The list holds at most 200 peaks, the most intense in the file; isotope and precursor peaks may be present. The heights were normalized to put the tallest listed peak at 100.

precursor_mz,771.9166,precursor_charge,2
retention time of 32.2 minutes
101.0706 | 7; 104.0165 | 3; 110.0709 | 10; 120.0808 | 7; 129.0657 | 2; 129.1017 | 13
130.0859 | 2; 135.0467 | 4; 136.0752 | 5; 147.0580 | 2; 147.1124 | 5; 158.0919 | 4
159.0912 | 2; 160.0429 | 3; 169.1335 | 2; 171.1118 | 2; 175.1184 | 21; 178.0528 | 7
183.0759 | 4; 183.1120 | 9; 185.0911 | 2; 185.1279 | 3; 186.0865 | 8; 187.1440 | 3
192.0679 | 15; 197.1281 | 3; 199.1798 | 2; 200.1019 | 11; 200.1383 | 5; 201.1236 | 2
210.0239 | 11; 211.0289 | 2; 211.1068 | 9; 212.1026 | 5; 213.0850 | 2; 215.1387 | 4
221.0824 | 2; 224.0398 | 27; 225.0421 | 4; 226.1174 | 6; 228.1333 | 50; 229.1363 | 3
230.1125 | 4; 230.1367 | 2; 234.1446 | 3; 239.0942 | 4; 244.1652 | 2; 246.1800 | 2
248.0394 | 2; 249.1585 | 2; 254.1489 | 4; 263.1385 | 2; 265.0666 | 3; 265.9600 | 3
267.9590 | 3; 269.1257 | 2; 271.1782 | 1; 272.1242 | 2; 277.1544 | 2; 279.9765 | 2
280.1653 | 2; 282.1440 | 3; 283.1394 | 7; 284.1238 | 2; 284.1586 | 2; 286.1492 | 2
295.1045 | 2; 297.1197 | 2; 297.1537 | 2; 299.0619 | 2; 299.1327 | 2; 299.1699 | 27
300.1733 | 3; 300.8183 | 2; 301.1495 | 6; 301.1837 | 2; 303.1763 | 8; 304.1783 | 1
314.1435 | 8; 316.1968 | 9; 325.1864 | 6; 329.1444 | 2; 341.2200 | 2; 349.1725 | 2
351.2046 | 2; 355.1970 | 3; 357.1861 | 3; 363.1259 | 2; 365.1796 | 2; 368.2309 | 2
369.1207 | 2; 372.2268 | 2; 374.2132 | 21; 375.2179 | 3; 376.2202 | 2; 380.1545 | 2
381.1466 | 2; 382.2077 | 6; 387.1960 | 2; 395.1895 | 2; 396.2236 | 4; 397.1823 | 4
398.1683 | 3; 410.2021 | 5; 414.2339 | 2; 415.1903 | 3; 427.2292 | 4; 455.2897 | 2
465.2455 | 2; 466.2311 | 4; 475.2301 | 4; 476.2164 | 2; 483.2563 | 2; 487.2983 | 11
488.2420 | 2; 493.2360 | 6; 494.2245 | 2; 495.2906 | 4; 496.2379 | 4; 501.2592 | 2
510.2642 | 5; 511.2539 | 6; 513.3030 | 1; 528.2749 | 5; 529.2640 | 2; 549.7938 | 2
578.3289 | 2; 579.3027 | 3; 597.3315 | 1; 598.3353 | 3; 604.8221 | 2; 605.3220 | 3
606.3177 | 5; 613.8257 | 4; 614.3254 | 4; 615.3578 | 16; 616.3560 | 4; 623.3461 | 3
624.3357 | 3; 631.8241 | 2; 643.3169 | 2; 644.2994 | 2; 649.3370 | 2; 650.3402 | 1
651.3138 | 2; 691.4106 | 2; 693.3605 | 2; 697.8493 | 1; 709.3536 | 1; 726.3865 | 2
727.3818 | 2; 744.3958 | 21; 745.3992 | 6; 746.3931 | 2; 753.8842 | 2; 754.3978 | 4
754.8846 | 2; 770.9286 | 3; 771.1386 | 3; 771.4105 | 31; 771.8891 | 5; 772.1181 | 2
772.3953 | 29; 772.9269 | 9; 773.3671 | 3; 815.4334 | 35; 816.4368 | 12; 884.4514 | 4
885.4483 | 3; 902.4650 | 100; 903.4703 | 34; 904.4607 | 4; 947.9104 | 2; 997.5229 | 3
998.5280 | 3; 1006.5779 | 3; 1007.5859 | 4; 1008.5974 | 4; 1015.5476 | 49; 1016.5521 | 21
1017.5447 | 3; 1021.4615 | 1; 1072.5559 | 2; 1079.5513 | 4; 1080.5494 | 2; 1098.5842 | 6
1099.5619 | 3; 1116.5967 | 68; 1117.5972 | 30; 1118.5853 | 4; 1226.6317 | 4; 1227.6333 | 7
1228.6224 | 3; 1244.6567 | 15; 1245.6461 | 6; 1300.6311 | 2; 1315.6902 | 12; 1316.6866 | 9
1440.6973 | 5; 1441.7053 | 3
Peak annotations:
175.1184  y1 +R
303.1763  y2 +Q
374.2132  y3 +A
487.2983  y4 +I
615.3578  y5 +Q
744.3958  y6 +E
815.4334  y7 +A
902.4650  y8 +S
1015.5476  y9 +L
1116.5967  y10 +T
1244.6567  y11 +Q
1315.6902  y12 +A
228.1333  b2 +LN
299.1699  b3 +A
427.2292  b4 +Q
528.2749  b5 +T
158.0919  y1-NH3
286.1492  y2-NH3
357.1861  y3-NH3
726.3865  y6-H2O
884.4514  y8-H2O
998.5280  y9-NH3
1098.5842  y10-H2O
1099.5619  y10-NH3
549.7938  y10-H2O^2+
1227.6333  y11-NH3
613.8257  y11-H2O^2+
211.1068  b2-NH3
282.1440  b3-NH3
410.2021  b4-NH3
510.2642  b5-H2O
511.2539  b5-NH3
623.3461  b6-H2O
624.3357  b6-NH3
200.1383  a2
271.1782  a3
183.1120  internal LS-H2O
185.1279  internal IA
186.0865  internal NA
187.1440  internal TL-CO
197.1281  internal TL-H2O
200.1019  internal AQ
201.1236  internal LS
212.1026  internal QT-H2O
215.1387  internal TL
230.1125  internal QT
283.1394  internal AQT-H2O
301.1495  internal AQT
314.1435  internal NAQ
329.1444  internal AEQ
414.2339  internal AQTL
415.1903  internal NAQT
101.0706  imm. Q
229.1363  b2 isotope
300.1733  b3 isotope
304.1783  y2 isotope
375.2179  y3 isotope
614.3254  y11-H2O^2+ isotope
616.3560  y5 isotope
745.3992  y6 isotope
816.4368  y7 isotope
885.4483  y8-H2O isotope
903.4703  y8 isotope
1016.5521  y9 isotope
1117.5972  y10 isotope
1316.6866  y12 isotope
Proposed peptide: LNAQTLSAEQIAQR (prob. 0.99)
PTMs: none | Chemical formula: C64H111N21O23 | Matched intensity: 61% | Bond coverage: 12 of 13 | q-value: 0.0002 | Residues whose order the peaks leave open: L1-N2

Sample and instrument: The proteins underwent trypsin digestion. MS instrument: Q Exactive HF.